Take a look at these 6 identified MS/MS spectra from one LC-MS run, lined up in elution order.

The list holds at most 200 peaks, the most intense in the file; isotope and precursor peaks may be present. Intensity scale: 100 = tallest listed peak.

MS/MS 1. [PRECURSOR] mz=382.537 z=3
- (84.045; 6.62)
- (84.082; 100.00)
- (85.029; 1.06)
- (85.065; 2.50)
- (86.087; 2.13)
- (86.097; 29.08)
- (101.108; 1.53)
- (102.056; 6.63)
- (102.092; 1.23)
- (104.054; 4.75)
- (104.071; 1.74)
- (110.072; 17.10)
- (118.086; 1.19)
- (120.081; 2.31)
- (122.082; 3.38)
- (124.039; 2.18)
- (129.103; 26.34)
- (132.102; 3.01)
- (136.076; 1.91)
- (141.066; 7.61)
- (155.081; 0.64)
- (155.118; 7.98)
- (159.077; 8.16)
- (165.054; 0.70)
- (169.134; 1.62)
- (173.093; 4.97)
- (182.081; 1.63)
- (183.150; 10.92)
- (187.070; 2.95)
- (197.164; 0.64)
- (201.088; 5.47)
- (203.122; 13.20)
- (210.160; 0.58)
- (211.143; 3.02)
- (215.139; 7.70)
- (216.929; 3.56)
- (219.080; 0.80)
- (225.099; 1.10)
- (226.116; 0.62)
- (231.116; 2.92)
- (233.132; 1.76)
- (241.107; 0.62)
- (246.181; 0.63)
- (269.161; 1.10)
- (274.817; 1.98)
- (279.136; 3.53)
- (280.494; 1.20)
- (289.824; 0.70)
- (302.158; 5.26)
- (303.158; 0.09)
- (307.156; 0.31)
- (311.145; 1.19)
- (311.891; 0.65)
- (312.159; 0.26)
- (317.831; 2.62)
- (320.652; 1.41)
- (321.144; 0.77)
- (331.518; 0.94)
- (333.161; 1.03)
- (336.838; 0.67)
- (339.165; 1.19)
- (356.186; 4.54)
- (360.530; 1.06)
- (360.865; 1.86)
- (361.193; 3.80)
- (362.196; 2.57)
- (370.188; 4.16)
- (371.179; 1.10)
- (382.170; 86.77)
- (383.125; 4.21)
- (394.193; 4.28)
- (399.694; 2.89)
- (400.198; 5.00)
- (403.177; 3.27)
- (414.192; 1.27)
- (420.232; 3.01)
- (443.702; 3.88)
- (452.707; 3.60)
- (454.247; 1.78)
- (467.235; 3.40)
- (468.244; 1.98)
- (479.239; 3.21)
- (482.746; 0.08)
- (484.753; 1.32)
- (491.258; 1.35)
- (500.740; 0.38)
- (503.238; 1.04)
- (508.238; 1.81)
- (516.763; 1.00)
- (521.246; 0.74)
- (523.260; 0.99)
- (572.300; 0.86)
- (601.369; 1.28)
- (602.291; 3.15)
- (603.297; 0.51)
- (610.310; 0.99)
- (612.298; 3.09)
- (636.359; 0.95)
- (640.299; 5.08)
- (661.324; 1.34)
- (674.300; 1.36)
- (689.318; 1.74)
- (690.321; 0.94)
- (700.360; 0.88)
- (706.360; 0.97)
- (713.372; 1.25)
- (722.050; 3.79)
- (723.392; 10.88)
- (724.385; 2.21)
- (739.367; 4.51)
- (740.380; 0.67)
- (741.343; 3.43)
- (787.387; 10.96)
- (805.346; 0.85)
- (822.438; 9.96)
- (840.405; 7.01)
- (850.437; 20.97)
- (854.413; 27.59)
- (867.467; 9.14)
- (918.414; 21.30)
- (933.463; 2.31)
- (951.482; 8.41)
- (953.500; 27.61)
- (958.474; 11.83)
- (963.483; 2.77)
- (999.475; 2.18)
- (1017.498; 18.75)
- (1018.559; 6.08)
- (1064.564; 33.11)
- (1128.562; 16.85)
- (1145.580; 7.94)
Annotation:
m/z 84.08: immonium K-NH3
m/z 86.10: immonium L/I
m/z 953.50: y8-CH4SO+
m/z 918.41: y7+
m/z 850.44: b7-NH3+
m/z 1017.50: y8+
m/z 110.07: immonium H
m/z 787.39: y6+
m/z 723.39: y6-CH4SO+
m/z 867.47: b7+
m/z 215.14: y2-CH4SO+
m/z 84.05: immonium Q-NH3
m/z 104.05: immonium M
m/z 394.19: y6++
m/z 279.14: y2+
m/z 211.14: b2-NH3+
m/z 132.10: y1+
m/z 362.20: y6-CH4SO++
m/z 999.48: y8-H2O+
m/z 101.11: a1+
m/z 713.37: b6-NH3+
m/z 503.24: internal MSQR
m/z 636.36: y5-CH4SO+
m/z 700.36: y5+
m/z 572.30: y4+
m/z 210.16: b2-H2O+
m/z 500.74: y8-NH3++
Proposed sequence: KVMSQRHM[+15.9949]I
Estimated confidence: very high

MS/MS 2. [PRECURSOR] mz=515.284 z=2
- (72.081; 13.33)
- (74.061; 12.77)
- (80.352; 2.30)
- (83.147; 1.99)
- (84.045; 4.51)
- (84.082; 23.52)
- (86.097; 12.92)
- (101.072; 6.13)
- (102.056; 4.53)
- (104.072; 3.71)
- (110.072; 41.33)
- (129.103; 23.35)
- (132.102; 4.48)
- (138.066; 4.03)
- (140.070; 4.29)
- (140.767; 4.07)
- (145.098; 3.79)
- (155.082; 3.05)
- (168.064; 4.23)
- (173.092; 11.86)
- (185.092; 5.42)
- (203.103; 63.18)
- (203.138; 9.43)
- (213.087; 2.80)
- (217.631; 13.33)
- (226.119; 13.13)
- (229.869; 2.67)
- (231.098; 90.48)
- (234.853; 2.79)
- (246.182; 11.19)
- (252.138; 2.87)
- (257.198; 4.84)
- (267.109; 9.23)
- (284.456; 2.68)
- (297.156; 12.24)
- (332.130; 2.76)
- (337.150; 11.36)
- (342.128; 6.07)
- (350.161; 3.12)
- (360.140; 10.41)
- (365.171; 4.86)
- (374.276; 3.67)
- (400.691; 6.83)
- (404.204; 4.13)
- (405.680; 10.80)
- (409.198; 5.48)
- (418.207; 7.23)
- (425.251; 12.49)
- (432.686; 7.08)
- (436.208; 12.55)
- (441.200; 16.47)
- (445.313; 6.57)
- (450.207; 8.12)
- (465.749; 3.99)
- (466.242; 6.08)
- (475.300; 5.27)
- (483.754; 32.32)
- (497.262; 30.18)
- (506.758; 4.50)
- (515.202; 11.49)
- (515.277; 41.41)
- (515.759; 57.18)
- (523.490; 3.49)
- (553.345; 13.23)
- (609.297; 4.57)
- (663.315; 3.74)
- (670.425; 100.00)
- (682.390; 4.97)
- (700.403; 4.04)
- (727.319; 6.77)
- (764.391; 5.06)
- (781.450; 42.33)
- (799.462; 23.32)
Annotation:
m/z 670.43: y6+
m/z 231.10: b2+
m/z 203.10: a2+
m/z 781.45: y7-H2O+
m/z 84.08: immonium K-NH3
m/z 799.46: y7+
m/z 72.08: immonium V
m/z 553.35: internal PQAKK
m/z 226.12: internal PQ
m/z 74.06: a1+
m/z 425.25: internal PQAK
m/z 297.16: internal PQA
m/z 246.18: y2+
m/z 360.14: b3+
m/z 445.31: y4+
m/z 101.07: immonium Q
m/z 342.13: b3-H2O+
m/z 257.20: internal KK
m/z 102.06: immonium E
m/z 84.05: immonium E-H2O
m/z 374.28: y3+
m/z 213.09: b2-H2O+
Proposed sequence: TEEPQAKKV
Estimated confidence: very high

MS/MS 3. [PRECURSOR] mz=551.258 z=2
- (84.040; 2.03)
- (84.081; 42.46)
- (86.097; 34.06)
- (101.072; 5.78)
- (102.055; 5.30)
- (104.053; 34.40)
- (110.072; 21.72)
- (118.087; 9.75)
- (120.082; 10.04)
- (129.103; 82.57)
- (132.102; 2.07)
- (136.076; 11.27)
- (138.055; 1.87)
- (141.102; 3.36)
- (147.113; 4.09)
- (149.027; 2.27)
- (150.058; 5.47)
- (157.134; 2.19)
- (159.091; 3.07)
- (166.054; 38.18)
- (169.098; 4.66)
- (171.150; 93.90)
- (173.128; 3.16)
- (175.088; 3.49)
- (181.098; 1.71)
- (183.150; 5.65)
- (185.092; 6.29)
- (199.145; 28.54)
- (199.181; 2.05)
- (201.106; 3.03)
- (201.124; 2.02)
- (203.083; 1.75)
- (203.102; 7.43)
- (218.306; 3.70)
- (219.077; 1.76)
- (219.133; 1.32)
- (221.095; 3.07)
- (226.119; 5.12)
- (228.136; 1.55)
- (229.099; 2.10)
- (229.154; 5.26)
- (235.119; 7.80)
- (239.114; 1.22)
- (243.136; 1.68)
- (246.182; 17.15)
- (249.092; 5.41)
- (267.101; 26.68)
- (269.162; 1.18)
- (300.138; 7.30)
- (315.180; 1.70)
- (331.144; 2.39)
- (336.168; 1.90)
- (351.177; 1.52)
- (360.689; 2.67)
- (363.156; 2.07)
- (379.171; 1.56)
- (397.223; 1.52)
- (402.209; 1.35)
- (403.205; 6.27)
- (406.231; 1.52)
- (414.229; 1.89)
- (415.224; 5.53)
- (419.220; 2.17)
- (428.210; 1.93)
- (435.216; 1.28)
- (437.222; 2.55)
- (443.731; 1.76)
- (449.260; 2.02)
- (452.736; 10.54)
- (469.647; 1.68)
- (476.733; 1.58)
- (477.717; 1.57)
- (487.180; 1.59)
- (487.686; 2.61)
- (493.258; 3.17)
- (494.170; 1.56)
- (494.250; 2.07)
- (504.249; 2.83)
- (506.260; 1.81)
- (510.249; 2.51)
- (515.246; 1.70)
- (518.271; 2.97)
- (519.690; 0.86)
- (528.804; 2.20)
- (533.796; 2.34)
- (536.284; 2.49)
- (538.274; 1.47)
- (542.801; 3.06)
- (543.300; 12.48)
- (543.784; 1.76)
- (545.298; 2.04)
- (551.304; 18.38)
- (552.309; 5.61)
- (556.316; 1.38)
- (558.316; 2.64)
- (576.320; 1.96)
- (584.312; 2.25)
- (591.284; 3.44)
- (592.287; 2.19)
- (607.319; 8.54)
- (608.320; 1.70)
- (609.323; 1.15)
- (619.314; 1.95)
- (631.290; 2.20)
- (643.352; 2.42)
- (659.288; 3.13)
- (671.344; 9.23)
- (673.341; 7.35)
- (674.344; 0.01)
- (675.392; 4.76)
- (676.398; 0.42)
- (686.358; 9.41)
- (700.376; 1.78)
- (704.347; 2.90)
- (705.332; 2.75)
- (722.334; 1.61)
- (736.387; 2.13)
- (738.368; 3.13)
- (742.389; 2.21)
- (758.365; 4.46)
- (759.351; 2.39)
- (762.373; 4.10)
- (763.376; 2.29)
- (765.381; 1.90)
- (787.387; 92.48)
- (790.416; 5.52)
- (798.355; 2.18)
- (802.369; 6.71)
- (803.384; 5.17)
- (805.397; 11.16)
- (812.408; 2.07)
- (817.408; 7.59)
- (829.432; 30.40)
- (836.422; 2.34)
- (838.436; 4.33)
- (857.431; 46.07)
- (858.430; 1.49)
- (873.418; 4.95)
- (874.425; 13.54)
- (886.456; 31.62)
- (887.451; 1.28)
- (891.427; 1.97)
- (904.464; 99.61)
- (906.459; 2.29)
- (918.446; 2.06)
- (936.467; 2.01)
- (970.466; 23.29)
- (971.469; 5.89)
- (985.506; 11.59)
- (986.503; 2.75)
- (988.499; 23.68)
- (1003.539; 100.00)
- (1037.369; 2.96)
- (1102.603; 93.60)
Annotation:
m/z 166.05: y1+
m/z 104.05: immonium M
m/z 86.10: immonium L/I
m/z 267.10: y2+
m/z 970.47: y9+
m/z 110.07: immonium H
m/z 817.41: b8-H2O+
m/z 203.10: y2-CH4SO+
m/z 300.14: b3+
m/z 802.37: y7+
m/z 971.47: y9+ 13C
m/z 249.09: y2-H2O+
m/z 102.06: y1-CH4SO+
m/z 873.42: y8+
m/z 201.11: a2+
m/z 705.33: y6+
m/z 229.10: b2+
m/z 918.45: b9-H2O+
m/z 936.47: b9+
m/z 428.21: y8-H2O++
m/z 722.33: b7+
m/z 476.73: y9-H2O++
Proposed sequence: MPAPHTSITM[+15.9949]
Estimated confidence: very high

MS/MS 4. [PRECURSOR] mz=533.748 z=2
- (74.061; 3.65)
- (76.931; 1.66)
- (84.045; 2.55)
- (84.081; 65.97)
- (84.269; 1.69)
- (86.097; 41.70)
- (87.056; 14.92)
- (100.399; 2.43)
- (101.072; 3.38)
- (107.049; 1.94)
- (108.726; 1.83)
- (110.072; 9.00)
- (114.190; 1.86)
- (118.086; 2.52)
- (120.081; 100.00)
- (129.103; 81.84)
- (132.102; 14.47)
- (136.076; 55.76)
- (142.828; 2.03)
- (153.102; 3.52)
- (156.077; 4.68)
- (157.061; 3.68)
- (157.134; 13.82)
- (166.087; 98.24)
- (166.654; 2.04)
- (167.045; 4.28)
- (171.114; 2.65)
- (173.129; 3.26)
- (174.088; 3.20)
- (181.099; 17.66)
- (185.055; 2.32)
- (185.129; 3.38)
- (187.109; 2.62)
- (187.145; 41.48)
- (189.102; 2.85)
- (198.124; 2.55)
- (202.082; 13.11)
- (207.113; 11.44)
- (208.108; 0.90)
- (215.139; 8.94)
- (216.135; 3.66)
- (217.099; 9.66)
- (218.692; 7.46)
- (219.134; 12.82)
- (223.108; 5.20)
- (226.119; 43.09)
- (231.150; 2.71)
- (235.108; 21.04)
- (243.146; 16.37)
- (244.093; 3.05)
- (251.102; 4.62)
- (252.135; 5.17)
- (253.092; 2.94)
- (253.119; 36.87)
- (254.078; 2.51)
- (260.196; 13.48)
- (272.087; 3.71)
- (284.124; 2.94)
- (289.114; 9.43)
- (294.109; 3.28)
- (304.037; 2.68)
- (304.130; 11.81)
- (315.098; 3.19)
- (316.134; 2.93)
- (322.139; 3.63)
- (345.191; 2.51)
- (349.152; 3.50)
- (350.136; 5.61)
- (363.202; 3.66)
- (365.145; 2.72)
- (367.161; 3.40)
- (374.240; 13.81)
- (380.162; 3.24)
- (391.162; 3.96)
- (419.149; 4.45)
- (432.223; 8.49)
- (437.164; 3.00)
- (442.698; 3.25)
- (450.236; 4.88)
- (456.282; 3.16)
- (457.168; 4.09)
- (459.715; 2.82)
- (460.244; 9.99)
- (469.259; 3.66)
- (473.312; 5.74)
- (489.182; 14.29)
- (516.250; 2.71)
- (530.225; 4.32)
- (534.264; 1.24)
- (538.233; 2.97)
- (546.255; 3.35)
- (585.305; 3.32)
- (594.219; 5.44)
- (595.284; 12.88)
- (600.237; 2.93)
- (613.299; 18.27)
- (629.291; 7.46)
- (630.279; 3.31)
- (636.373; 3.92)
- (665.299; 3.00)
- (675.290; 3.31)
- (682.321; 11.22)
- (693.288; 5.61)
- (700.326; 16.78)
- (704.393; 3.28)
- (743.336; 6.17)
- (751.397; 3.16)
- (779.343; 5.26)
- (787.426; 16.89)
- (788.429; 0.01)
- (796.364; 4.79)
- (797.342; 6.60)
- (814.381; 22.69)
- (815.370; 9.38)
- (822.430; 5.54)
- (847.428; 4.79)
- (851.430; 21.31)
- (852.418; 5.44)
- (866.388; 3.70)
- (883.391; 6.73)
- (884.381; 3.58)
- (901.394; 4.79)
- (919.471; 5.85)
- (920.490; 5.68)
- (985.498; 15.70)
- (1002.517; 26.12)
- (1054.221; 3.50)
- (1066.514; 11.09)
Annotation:
m/z 120.08: immonium F
m/z 166.09: y1+
m/z 84.08: immonium K-NH3
m/z 136.08: immonium Y
m/z 253.12: y2+
m/z 814.38: b7+
m/z 235.11: y2-H2O+
m/z 613.30: b5+
m/z 700.33: b6+
m/z 87.06: immonium N
m/z 595.28: b5-H2O+
m/z 304.13: internal SFS-H2O
m/z 682.32: b6-H2O+
m/z 289.11: internal SNS
m/z 432.22: b4-H2O+
m/z 883.39: b8-H2O+
m/z 797.34: b7-NH3+
m/z 350.14: y3-NH3+
m/z 450.24: b4+
m/z 796.36: b7-H2O+
m/z 901.39: b8+
m/z 363.20: b3+
m/z 216.14: b2+
m/z 322.14: internal SFS
m/z 884.38: b8-NH3+
m/z 349.15: y3-H2O+
m/z 367.16: y3+
m/z 585.31: a5+
m/z 442.70: b8-NH3++
m/z 437.16: y4-NH3+
m/z 600.24: y5-NH3+
m/z 365.15: internal YSN
m/z 198.12: b2-H2O+
m/z 345.19: b3-H2O+
Proposed sequence: KSFSYSNSF
Estimated confidence: very high
Further peaks fit a co-eluting peptide: M[+15.9949]PADYVNKL (2+), giving y1+ 132.10, y2+ 260.20, b3+ 316.13, y3+ 374.24, y4+ 473.31, b5+ 594.22, y5+ 636.37, b6+ 693.29, y6+ 751.40

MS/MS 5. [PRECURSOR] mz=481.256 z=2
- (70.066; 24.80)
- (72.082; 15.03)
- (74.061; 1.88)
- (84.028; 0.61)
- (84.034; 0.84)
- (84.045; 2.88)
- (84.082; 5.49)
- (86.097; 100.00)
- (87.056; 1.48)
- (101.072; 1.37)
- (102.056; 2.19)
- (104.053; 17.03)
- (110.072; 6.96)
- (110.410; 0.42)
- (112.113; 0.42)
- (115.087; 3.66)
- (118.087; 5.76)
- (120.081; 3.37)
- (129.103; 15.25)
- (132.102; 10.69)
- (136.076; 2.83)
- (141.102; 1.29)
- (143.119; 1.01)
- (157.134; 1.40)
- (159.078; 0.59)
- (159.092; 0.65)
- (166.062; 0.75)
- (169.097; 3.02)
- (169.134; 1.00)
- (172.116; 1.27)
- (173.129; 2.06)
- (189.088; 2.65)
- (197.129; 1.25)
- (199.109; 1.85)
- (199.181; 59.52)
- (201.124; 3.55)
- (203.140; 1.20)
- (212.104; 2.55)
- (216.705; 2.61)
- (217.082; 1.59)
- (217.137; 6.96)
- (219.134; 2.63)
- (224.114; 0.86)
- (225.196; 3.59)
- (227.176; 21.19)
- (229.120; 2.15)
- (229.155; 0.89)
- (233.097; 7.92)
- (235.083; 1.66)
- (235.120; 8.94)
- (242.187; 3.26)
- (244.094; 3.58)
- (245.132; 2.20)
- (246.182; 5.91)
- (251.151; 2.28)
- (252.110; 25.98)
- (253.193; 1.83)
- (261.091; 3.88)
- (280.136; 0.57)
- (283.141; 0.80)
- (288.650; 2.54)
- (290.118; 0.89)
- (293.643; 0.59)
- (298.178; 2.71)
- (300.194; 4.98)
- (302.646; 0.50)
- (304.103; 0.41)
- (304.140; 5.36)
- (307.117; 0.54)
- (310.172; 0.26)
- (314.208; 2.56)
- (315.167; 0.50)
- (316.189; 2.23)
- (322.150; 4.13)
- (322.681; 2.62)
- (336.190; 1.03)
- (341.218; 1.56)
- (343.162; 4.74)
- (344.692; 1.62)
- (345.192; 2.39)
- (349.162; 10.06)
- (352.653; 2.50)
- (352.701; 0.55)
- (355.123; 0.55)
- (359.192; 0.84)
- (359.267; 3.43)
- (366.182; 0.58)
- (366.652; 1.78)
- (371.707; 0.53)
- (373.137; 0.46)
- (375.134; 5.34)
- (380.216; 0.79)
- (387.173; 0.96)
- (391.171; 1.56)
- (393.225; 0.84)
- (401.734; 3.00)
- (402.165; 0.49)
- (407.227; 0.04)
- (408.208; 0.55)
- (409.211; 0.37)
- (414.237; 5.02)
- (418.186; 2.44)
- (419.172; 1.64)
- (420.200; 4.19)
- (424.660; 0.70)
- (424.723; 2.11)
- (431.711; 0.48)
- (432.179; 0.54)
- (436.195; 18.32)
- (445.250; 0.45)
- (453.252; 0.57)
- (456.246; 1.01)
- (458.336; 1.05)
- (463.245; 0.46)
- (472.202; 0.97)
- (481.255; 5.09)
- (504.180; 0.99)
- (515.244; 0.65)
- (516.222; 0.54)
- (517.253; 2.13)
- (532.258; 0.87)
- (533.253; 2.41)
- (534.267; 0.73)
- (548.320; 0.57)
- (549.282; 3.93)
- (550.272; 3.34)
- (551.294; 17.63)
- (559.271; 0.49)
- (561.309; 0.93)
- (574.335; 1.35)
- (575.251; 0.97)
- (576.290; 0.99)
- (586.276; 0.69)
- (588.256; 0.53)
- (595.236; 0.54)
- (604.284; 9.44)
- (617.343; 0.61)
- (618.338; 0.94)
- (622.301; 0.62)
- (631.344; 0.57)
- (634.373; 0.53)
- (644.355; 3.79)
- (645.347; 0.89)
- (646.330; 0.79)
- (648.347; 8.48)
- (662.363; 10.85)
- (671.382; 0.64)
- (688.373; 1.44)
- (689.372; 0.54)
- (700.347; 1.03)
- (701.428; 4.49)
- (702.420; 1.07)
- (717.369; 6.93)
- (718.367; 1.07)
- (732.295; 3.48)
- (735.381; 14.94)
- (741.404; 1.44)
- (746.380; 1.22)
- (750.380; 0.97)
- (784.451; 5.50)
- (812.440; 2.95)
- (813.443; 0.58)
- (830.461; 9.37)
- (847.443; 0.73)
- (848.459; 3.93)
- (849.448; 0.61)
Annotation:
m/z 86.10: immonium L/I
m/z 104.05: immonium M
m/z 72.08: immonium V
m/z 830.46: y7+
m/z 233.10: a2+
m/z 246.18: y2+
m/z 118.09: y1+
m/z 84.08: immonium K-NH3
m/z 375.13: b3+
m/z 481.26: parent++
m/z 343.16: internal NEV
m/z 701.43: y6+
m/z 261.09: b2+
m/z 359.27: y3+
m/z 84.05: immonium E-H2O
m/z 102.06: immonium E
m/z 87.06: immonium N
m/z 458.34: y4+
m/z 456.25: internal NEVL
m/z 504.18: b4+
m/z 229.16: y2-NH3+
m/z 355.12: internal ENE-H2O
m/z 373.14: internal ENE
m/z 407.23: y7-NH3++
Proposed sequence: MENEVLKV
Estimated confidence: very high
Further peaks fit a co-eluting peptide: LLSPHNPAL (2+), giving y1+ 132.10, y2+ 203.14, b2+ 227.18, y3+ 300.19, b3+ 314.21, y4+ 414.24, b5+ 548.32, y5+ 551.29, y6+ 648.35, b6+ 662.36, y7+ 735.38

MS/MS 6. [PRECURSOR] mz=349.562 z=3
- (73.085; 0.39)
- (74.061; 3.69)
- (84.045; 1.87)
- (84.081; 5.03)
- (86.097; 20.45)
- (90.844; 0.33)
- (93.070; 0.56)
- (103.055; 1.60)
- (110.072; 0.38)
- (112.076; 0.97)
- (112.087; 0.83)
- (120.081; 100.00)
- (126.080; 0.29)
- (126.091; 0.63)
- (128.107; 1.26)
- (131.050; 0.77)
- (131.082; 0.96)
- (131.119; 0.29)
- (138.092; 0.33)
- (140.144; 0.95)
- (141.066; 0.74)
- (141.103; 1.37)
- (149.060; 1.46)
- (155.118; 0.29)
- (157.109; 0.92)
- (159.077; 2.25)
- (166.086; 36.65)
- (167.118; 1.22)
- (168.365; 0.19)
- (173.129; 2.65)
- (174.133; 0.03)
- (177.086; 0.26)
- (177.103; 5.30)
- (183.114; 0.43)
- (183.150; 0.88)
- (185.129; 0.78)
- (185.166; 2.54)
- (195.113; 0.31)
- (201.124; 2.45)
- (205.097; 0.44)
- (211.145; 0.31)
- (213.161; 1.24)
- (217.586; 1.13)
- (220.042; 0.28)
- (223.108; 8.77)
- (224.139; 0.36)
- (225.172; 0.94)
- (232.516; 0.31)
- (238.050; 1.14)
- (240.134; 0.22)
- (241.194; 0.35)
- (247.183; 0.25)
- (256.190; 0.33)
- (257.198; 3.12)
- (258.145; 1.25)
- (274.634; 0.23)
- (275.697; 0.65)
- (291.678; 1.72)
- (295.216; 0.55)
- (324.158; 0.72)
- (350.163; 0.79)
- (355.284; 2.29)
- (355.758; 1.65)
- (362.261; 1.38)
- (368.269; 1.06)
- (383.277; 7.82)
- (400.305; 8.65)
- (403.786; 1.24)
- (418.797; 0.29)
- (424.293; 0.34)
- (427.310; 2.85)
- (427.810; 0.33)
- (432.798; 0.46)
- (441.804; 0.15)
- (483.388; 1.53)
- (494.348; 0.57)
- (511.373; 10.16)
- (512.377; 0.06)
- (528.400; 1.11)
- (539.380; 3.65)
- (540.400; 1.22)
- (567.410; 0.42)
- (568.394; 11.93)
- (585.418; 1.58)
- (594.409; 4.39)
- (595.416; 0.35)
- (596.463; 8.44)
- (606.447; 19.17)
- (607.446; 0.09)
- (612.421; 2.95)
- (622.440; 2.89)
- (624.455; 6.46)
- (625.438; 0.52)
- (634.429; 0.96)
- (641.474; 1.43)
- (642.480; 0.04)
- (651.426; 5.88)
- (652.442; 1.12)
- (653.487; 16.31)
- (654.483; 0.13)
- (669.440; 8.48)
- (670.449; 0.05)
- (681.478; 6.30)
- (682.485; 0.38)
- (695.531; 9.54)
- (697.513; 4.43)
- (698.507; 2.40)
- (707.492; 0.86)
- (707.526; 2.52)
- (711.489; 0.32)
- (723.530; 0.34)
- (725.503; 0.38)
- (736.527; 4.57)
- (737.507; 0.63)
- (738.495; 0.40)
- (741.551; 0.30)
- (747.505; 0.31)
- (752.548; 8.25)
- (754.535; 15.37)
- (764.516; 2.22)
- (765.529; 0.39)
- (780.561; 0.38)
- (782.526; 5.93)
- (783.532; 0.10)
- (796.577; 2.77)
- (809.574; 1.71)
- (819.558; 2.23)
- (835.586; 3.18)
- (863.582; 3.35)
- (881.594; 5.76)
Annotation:
m/z 120.08: immonium F
m/z 166.09: y1+
m/z 86.10: immonium L/I
m/z 606.45: b5-H2O+
m/z 511.37: b4+
m/z 695.53: a6+
m/z 223.11: y2+
m/z 596.46: a5+
m/z 383.28: b3+
m/z 624.46: b5+
m/z 881.59: b8+
m/z 84.08: immonium K-NH3
m/z 74.06: immonium T
m/z 863.58: b8-H2O+
m/z 173.13: internal VT-CO
m/z 185.17: internal IV-CO
m/z 201.12: internal VT
m/z 355.28: a3+
m/z 159.08: internal TG
m/z 258.15: internal VTG
m/z 403.79: b7-H2O++
m/z 213.16: internal IV
m/z 131.08: internal TG-CO
m/z 112.09: immonium R-NH3
m/z 141.07: internal TG-H2O
m/z 324.16: y3+
m/z 494.35: b4-NH3+
m/z 205.10: y2-H2O+
m/z 183.11: internal VT-H2O
m/z 723.53: b6+
m/z 256.19: b4++
m/z 247.18: b4-H2O++
m/z 240.13: internal VTG-H2O
m/z 607.45: b5-H2O+ 13C
m/z 512.38: b4+ 13C
m/z 174.13: internal VT-CO 13C
Proposed sequence: RILKIVTGF
Estimated confidence: very high

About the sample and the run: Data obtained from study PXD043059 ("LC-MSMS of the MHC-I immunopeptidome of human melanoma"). Species: Homo sapiens. Recorded for this sample: extract: MHC class I immunoprecipitated peptides. Take into account that no protease digestion was applied to these peptides. Spectra were acquired on orbitrap.